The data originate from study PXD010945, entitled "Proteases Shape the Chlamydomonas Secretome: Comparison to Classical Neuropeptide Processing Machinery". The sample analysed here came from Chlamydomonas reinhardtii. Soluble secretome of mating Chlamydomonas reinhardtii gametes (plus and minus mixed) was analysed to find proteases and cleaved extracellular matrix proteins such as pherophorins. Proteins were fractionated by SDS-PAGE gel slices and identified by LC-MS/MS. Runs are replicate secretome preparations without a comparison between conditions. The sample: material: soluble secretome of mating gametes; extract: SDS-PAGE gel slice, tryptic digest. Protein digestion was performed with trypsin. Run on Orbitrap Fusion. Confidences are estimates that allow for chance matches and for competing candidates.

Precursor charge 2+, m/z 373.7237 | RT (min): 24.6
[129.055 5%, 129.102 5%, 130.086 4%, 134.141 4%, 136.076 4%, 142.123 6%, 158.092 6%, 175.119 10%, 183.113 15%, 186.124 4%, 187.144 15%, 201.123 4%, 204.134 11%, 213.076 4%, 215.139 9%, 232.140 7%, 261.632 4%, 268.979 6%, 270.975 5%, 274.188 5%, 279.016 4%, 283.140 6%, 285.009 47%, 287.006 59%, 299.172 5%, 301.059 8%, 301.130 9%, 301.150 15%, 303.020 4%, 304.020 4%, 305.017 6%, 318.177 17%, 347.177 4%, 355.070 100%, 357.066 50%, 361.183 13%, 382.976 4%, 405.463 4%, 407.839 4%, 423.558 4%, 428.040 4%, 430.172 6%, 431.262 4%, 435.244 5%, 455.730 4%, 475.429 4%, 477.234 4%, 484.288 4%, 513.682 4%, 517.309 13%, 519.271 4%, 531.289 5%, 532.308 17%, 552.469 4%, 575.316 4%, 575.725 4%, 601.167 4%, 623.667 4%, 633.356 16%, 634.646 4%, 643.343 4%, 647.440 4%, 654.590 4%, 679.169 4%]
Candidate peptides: {"LTTLNGK": "99%"}
Mods: none | Precursor mass error: -0.7 ppm | Explained intensity: 19% | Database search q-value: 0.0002 | From protein: Radial spoke head protein 9 homolog (RSP9, Q27YU5) | Position in protein: 52-58 | Species: Chlamydomonas reinhardtii | Precursor neutral mass: 745.433 Da
Annotated peaks: y5 at 532.308; y3 at 318.177; y6 at 633.356; a2 at 187.144; y3-17 at 301.150; y2 at 204.134; b2 at 215.139; y1-18 at 129.102; y1-17 at 130.086; y4 at 431.262; y2-18 at 186.124